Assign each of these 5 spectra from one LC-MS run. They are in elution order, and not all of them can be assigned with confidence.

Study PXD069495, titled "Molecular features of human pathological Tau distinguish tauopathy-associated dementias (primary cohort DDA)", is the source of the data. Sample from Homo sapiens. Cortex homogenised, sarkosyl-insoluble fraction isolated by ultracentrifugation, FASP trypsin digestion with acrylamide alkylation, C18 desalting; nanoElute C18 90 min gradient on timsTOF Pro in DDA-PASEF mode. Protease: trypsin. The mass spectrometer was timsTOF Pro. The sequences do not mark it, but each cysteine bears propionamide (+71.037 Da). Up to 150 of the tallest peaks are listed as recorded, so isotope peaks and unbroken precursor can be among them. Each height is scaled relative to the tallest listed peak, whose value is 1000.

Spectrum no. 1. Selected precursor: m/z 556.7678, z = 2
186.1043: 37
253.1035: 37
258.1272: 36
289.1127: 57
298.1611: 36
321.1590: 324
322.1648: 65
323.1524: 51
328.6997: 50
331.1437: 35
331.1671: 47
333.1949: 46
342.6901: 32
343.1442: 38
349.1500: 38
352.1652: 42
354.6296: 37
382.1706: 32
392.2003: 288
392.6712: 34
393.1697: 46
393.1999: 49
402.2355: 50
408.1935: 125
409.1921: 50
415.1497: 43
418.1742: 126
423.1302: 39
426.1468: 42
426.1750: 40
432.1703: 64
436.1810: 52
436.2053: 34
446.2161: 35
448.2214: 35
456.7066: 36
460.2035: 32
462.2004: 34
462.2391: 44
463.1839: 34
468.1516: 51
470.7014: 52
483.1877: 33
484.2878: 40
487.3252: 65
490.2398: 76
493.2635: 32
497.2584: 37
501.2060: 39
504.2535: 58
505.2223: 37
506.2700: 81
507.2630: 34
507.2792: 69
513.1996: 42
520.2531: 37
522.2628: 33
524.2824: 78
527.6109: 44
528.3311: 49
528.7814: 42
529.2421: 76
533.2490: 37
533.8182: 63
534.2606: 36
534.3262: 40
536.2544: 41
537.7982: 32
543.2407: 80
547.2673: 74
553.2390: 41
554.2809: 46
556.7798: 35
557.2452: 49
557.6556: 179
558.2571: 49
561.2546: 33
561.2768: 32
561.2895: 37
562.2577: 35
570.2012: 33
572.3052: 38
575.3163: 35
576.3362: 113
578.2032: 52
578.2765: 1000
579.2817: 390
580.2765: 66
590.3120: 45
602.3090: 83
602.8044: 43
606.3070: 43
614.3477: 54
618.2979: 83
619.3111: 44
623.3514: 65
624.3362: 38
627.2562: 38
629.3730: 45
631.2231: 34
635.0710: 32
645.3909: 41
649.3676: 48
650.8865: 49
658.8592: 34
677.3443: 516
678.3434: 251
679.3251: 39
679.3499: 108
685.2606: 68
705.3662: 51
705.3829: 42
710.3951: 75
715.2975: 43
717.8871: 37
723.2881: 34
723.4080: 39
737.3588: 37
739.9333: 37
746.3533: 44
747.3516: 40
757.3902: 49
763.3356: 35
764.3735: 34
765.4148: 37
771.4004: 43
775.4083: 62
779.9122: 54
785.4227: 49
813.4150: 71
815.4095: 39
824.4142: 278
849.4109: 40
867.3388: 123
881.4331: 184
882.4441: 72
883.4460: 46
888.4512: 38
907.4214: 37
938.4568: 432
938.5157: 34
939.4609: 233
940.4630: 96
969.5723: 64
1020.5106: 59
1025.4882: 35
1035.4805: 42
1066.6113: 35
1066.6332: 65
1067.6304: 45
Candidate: SSGGFVWACK (almost certain, 99%)
Ions assigned: 289.1127: b4; 321.1590: y2; 322.1648: y2+i; 349.1500: int. SGGF; 392.2003: y3; 393.1999: y3+i; 418.1742: b5-H2O; 432.1703: int. WAC; 436.1810: b5; 561.2546: y4-NH3; 578.2765: y4; 579.2817: y4+i; 677.3443: y5; 678.3434: y5+i; 679.3499: y5+2i; 824.4142: y6; 881.4331: y7; 882.4441: y7+i; 883.4460: y7+2i; 938.4568: y8; 939.4609: y8+i; 940.4630: y8+2i; 1025.4882: y9

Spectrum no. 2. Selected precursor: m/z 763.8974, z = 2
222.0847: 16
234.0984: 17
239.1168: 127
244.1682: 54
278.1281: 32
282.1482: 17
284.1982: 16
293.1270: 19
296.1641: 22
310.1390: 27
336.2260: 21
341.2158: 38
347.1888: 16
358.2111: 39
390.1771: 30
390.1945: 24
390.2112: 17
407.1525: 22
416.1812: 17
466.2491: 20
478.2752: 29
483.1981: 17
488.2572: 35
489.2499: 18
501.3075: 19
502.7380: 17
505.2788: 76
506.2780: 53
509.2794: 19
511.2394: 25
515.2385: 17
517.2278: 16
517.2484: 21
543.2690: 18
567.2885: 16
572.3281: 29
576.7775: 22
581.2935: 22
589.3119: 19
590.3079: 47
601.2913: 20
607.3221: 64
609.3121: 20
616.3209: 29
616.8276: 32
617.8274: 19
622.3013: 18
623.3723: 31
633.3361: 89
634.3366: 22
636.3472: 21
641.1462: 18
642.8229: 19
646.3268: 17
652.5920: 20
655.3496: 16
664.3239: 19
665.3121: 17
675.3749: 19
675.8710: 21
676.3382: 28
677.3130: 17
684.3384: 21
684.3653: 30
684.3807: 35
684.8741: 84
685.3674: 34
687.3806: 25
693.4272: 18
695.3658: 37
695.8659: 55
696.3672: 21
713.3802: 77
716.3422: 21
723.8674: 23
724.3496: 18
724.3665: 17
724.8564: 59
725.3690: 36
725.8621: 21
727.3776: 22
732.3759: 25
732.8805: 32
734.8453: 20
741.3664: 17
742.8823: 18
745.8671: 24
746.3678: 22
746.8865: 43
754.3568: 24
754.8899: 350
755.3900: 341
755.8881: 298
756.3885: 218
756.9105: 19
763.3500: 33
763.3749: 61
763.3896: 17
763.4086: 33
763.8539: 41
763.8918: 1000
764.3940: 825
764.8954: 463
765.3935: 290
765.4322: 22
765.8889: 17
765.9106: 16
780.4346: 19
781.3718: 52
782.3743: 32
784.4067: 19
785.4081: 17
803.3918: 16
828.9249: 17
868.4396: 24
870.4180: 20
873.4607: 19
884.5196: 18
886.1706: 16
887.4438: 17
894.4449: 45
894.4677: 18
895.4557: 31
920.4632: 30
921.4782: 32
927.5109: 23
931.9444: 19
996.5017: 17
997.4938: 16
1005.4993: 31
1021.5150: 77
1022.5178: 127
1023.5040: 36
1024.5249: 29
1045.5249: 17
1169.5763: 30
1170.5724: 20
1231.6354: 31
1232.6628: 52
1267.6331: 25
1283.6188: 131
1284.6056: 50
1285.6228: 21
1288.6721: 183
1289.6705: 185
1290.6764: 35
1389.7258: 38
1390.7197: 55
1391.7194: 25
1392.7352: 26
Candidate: HTGPITCLQFNPK (almost certain, 99%)
Ions assigned: 239.1168: b2; 244.1682: y2; 278.1281: b3-H2O; 358.2111: y3; 390.1771: int. QFN; 488.2572: b5-H2O; 505.2788: y4; 506.2780: y4+i; 517.2484: int. TCLQ; 576.7775: b10-NH3^2; 589.3119: b6-H2O; 607.3221: b6; 616.3209: y10^2; 616.8276: y10^2+i; 633.3361: y5; 634.3366: y5+i; 695.3658: y12^2; 695.8659: y12^2+i; 696.3672: y12^2+2i; 727.3776: int. PITCLQ; 754.8899: precursor-H2O^2; 755.3900: precursor-H2O^2+i; 755.8881: precursor-H2O^2+2i; 756.3885: precursor-H2O^2+3i; 763.8918: precursor^2; 764.3940: precursor^2+i; 764.8954: precursor^2+2i; 765.3935: precursor^2+3i; 781.3718: b7; 782.3743: b7+i; 894.4449: b8; 895.4557: b8+i; 920.4632: y7; 1005.4993: b9-NH3; 1021.5150: y8; 1022.5178: b9; 1169.5763: b10; 1170.5724: b10+i; 1231.6354: y10; 1283.6188: b11; 1288.6721: y11; 1289.6705: y11+i; 1290.6764: y11+2i; 1389.7258: y12; 1390.7197: y12+i; 1391.7194: y12+2i

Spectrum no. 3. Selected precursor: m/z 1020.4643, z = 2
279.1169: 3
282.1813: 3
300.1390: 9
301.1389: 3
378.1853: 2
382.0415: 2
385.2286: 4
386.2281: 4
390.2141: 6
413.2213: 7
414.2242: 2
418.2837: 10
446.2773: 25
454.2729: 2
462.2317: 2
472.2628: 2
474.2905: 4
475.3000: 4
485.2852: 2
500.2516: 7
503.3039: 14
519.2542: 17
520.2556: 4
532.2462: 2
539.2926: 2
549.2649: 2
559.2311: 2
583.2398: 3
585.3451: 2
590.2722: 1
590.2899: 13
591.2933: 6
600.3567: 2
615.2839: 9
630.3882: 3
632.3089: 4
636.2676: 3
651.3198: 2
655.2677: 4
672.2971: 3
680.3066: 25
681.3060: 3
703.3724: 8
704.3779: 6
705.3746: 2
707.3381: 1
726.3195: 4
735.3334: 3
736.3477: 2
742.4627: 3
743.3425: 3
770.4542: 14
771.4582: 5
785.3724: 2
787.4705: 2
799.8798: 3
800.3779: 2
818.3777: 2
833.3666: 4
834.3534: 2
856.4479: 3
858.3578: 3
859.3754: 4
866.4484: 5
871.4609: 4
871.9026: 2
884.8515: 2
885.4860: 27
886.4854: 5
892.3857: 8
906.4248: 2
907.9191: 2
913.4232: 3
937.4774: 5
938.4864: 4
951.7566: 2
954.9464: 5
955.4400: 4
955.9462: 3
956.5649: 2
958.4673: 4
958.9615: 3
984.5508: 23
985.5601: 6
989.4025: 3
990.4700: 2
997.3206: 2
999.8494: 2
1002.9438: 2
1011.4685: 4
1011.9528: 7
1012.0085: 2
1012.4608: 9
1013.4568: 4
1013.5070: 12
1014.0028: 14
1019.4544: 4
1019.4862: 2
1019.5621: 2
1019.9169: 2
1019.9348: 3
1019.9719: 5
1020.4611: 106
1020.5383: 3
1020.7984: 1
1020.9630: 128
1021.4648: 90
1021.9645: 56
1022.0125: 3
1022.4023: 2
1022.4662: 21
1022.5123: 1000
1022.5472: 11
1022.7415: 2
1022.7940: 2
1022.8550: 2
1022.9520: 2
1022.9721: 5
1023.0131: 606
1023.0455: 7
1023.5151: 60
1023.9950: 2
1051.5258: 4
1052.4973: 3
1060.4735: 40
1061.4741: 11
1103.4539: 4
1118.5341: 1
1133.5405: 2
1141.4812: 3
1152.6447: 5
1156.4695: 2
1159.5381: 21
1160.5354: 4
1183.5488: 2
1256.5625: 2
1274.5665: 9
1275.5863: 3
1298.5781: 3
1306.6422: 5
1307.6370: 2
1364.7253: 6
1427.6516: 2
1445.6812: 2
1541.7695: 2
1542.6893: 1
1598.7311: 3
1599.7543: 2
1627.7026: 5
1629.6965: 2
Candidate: MPAISDQDMNAYLAEQSR (about even, 60%); alternatively something unlisted (about even, 40%)
Ions assigned: 300.1390: b3; 385.2286: a4; 390.2141: y3; 413.2213: b4; 414.2242: b4+i; 500.2516: b5; 519.2542: y4; 520.2556: y4+i; 590.2899: y5; 591.2933: y5+i; 615.2839: b6; 703.3724: y6; 704.3779: y6+i; 726.3195: b7-NH3; 743.3425: b7; 858.3578: b8; 866.4484: y7; 906.4248: y16^2; 937.4774: y8; 938.4864: y8+i; 954.9464: y17^2; 955.4400: y17^2+i; 955.9462: y17^2+2i; 989.4025: b9; 1011.4685: precursor-H2O^2; 1011.9528: precursor-NH3^2; 1012.4608: precursor-NH3^2+i; 1020.4611: precursor^2; 1020.9630: precursor^2+i; 1021.4648: precursor^2+2i; 1021.9645: precursor^2+3i; 1051.5258: y9; 1103.4539: b10; 1156.4695: b11-H2O; 1627.7026: y14
Likely also present: MFVEEVSTGQECGVVLDK [z=2] - 279.1169: b2; 378.1853: b3; 474.2905: y4; 636.2676: b5; 735.3334: b6

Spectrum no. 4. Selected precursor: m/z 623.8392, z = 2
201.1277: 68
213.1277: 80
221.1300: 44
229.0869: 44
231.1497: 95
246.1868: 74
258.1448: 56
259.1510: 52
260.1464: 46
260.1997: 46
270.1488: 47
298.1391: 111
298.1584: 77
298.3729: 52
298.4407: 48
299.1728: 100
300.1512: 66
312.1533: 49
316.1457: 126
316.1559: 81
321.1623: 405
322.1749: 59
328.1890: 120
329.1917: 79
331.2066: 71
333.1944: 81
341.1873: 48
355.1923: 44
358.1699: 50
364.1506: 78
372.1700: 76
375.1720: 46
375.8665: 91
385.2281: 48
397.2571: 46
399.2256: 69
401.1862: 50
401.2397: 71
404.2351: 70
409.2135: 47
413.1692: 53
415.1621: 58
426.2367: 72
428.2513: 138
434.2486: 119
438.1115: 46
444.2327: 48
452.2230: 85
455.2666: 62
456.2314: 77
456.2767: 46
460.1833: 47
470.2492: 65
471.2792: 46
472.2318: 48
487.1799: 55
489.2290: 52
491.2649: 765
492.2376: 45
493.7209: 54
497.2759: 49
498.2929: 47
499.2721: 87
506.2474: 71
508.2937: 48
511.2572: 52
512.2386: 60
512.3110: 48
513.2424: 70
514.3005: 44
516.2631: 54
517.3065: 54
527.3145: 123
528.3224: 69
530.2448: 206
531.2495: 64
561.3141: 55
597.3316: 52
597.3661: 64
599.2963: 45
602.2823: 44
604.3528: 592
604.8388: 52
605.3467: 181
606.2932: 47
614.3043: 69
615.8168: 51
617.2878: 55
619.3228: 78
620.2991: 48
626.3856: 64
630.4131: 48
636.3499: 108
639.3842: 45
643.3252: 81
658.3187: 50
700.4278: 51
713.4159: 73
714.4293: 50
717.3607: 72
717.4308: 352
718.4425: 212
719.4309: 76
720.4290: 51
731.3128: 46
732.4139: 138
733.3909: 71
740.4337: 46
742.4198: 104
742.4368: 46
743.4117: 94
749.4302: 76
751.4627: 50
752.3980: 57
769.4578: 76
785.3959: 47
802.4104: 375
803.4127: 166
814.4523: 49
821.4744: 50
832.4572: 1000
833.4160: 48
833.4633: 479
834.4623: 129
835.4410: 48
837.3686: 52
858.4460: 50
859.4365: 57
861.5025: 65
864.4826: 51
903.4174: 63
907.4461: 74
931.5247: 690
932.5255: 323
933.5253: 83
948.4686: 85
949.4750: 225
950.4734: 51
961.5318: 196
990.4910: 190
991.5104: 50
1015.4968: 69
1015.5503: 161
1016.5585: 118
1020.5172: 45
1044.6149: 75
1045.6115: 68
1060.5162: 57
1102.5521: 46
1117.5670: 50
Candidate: DSLVDIIGICK (almost certain, 99%)
Ions assigned: 298.1391: b3-H2O; 316.1457: b3; 321.1623: y2; 328.1890: int. LVD; 399.2256: int. DIIG; 434.2486: y3; 491.2649: y4; 512.2386: b5-H2O; 514.3005: y9-NH3^2; 530.2448: b5; 531.2495: b5+i; 604.3528: y5; 643.3252: b6; 717.4308: y6; 814.4523: y7-H2O; 832.4572: y7; 833.4633: y7+i; 834.4623: y7+2i; 931.5247: y8; 932.5255: y8+i; 933.5253: y8+2i; 1044.6149: y9; 1045.6115: y9+i

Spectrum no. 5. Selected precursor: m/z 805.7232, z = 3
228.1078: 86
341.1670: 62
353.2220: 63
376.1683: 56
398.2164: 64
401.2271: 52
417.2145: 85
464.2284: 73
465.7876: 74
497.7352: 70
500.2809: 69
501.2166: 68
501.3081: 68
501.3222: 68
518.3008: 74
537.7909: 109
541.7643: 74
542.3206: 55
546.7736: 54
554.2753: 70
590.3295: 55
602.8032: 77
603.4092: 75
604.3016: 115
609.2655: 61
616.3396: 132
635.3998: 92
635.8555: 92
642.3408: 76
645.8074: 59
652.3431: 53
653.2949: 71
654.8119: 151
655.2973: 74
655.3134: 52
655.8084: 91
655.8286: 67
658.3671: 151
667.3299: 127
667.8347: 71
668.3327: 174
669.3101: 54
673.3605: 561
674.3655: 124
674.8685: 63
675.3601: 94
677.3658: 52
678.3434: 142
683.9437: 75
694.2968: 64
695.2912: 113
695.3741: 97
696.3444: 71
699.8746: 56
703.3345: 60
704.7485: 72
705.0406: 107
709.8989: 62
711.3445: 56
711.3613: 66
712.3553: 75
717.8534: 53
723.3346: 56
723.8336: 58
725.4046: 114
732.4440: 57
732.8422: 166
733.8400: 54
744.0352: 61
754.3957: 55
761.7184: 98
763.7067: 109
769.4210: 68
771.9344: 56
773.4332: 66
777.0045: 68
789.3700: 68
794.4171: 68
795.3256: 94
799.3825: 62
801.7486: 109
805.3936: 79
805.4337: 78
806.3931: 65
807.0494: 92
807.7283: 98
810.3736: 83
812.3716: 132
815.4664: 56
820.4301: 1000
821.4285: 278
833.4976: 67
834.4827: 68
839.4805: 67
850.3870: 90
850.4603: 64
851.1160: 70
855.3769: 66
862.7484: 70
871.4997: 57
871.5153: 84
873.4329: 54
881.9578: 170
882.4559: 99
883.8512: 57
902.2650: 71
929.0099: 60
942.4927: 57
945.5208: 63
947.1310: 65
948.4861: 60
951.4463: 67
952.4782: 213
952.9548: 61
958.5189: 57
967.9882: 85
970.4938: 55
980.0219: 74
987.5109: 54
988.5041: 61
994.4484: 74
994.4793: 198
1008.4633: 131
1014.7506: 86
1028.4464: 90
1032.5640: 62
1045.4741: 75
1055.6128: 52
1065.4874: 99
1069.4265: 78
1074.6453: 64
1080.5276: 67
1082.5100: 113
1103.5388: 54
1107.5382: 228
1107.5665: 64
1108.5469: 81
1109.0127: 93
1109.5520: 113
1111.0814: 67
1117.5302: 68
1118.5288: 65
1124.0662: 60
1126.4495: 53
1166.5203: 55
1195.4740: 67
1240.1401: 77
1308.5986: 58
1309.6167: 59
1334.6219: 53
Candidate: LADELHMPSLPEMMFGDNVLR (almost certain, 99%)
Ions assigned: 497.7352: b9^2; 501.3081: y4; 541.7643: y9^2; 554.2753: b10^2; 602.8032: b11^2; 616.3396: y5; 645.8074: y11-H2O^2; 654.8119: y11^2; 655.3134: int. PSLPEM; 667.3299: b12^2; 667.8347: b12^2+i; 673.3605: y6; 674.3655: y6+i; 711.3613: y12^2; 723.8336: b13-H2O^2; 732.8422: b13^2; 789.3700: b14-H2O^2; 810.3736: b7; 820.4301: y7; 821.4285: y7+i; 994.4793: b9; 1065.4874: y9-NH3; 1082.5100: y9; 1107.5382: b10; 1108.5469: b10+i; 1308.5986: y11